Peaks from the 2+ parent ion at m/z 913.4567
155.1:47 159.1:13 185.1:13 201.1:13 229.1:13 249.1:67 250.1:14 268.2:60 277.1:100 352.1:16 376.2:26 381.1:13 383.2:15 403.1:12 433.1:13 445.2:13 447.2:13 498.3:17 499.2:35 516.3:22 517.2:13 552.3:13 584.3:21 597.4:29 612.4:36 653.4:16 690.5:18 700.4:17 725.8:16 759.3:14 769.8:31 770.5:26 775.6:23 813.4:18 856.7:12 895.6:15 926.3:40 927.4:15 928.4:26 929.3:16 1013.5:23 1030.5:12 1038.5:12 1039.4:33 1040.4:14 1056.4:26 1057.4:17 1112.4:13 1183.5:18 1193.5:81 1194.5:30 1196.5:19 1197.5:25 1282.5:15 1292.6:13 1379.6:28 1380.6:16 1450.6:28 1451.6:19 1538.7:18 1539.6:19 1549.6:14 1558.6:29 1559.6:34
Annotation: 155.1 (y1) | 249.1 (a2) | 268.2 (y2) | 277.1 (b2) | 376.2 (b3) | 383.2 (y3) | 447.2 (b4) | 498.3 (y4) | 516.3 (b5-H2O) | 597.4 (y10++) | 690.5 (y12++) | 700.4 (y6) | 725.8 (y13++) | 770.5 (b7) | 775.6 (y14++) | 813.4 (y7) | 928.4 (y8) | 929.3 (y8 iso1) | 1013.5 (b9) | 1039.4 (y9-NH3) | 1040.4 (y9-NH3 iso1) | 1056.4 (y9) | 1057.4 (y9 iso1) | 1193.5 (y10) | 1194.5 (y10 iso1) | 1196.5 (b11-NH3) | 1292.6 (y11) | 1379.6 (y12) | 1380.6 (y12 iso1) | 1450.6 (y13) | 1451.6 (y13 iso1) | 1549.6 (y14) | 1558.6 (b14) | 1559.6 (b14 iso1)
Top candidate: IYVASVHQDLSDDDIK(+8.01) [confident, 99%]
Chemical formula: C73[13C]6H124N18[15N]2O29
Explained intensity: 65%
Protein: Poly(U)-binding-splicing factor PUF60 (PUF60, Q9UHX1)
Position in protein: 228-243
Species: Homo sapiens
Order not shown by the fragments: I1-Y2, S11-D12

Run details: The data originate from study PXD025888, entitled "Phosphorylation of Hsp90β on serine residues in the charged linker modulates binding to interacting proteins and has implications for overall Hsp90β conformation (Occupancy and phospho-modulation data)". Species of origin: Homo sapiens. Note that the instrument was Orbitrap Fusion. Low-resolution MS/MS; allow 0.5 m/z on fragment masses.